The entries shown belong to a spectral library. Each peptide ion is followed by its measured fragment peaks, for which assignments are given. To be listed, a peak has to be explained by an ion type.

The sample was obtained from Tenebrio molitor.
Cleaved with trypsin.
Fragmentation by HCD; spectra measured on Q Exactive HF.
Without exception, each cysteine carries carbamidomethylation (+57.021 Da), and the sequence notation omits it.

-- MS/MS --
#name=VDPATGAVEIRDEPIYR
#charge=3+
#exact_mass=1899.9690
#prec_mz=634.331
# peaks
ion at 759.90, 100 y_13++
ion at 795.42, 68 y_14++
ion at 843.94, 60 y_15++
ion at 169.10, 39 int(PA)
ion at 709.38, 38 y_12++
ion at 141.10, 30 int(PA-CO)
ion at 175.12, 26 y_1
ion at 531.29, 22 y_8++
ion at 136.08, 16 immonium Y
ion at 187.11, 16 a_2
ion at 548.32, 14 y_4
ion at 786.41, 14 y_14-H2O++
ion at 562.97, 13 y_15+++
ion at 677.36, 12 y_5
ion at 215.10, 12 b_2
ion at 645.35, 9 y_10++
ion at 680.87, 8 y_11++
ion at 270.14, 8 int(PAT)
ion at 173.09, 6 int(AT)
Confidence in the match: 99%

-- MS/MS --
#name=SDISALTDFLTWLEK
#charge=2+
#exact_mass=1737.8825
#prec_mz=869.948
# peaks
ion at 120.08, 100 immonium F
ion at 1152.59, 85 y_9
ion at 201.12, 70 int(IS)
ion at 575.32, 60 y_4
ion at 676.37, 52 y_5
ion at 1265.68, 49 y_10
ion at 456.21, 49 b_5-H2O
ion at 129.10, 48 y_1-H2O
ion at 1051.54, 47 y_8
ion at 173.13, 42 int(IS-CO)
ion at 147.11, 42 y_1
ion at 389.24, 42 y_3
ion at 316.15, 38 b_3
ion at 272.16, 38 int(ISA)
ion at 203.07, 37 b_2
ion at 159.09, 37 immonium W
ion at 474.22, 37 b_5
ion at 1423.74, 30 y_12
ion at 254.15, 29 int(ISA-H2O)
ion at 258.14, 29 y_2-H2O
ion at 385.17, 29 b_4-H2O
ion at 936.52, 29 y_7
ion at 185.13, 29 int(AL)
ion at 789.45, 25 y_6
Confidence in the match: 99%

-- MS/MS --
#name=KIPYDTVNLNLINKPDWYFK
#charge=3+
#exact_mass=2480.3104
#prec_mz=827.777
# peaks
ion at 129.10, 100 y_1-H2O
ion at 855.40, 22 y_6
ion at 120.08, 19 immonium F
ion at 233.13, 14 int(PY-CO)
ion at 1097.54, 13 y_8
ion at 376.15, 12 int(PYD)
ion at 136.08, 11 immonium Y
ion at 1120.58, 11 y_18++
ion at 294.18, 10 y_2
ion at 643.32, 10 y_4
ion at 242.19, 8 b_2
ion at 1210.63, 8 y_9
ion at 990.51, 7 y_16++
ion at 147.11, 7 y_1
ion at 477.20, 7 int(PYDT)
ion at 747.38, 6 y_18+++
ion at 1437.75, 6 y_11
ion at 261.12, 6 int(PY)
ion at 983.50, 6 y_7
ion at 228.13, 5 int(NL)
ion at 457.25, 5 y_3
ion at 224.18, 5 b_2-H2O
ion at 1072.05, 4 y_17++
ion at 130.09, 4 y_1-NH3
ion at 576.27, 4 int(PYDTV)
ion at 1112.07, 4 y_18-NH3++
ion at 1664.88, 4 y_13
Confidence in the match: 99%

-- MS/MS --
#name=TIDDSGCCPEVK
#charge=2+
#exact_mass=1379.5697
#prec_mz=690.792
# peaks
ion at 187.14, 100 a_2
ion at 129.10, 60 y_1-H2O
ion at 1166.44, 37 y_10
ion at 147.11, 33 y_1
ion at 215.14, 21 b_2
ion at 472.28, 20 y_4
ion at 936.39, 18 y_8
ion at 130.09, 17 y_1-NH3
ion at 849.36, 14 y_7
ion at 1051.41, 11 y_9
ion at 832.33, 9 y_7-NH3
ion at 632.30, 9 y_5
ion at 330.16, 9 b_3
Confidence in the match: 99%

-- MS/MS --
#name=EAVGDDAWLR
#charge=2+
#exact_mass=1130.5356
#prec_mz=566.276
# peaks
ion at 832.40, 100 y_7
ion at 660.35, 36 y_5
ion at 201.09, 36 b_2
ion at 545.32, 32 y_4
ion at 129.10, 30 int(VG-CO)
ion at 931.46, 29 y_8
ion at 173.09, 28 a_2
ion at 175.12, 28 y_1
ion at 775.37, 22 y_6
ion at 474.28, 16 y_3
ion at 159.09, 16 immonium W
ion at 183.08, 14 b_2-H2O
ion at 288.20, 10 y_2
ion at 282.14, 10 b_3-H2O
ion at 157.10, 9 int(VG)
Confidence in the match: 99%

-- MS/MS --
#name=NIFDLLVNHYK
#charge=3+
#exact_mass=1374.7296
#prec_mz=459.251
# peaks
ion at 120.08, 100 immonium F
ion at 129.10, 82 y_1-H2O
ion at 200.14, 63 a_2
ion at 660.34, 28 y_5
ion at 561.28, 23 y_4
ion at 228.13, 23 b_2
ion at 147.11, 23 y_1
ion at 773.43, 22 y_6
ion at 136.08, 19 immonium Y
ion at 376.19, 14 int(IFD)
Confidence in the match: 99%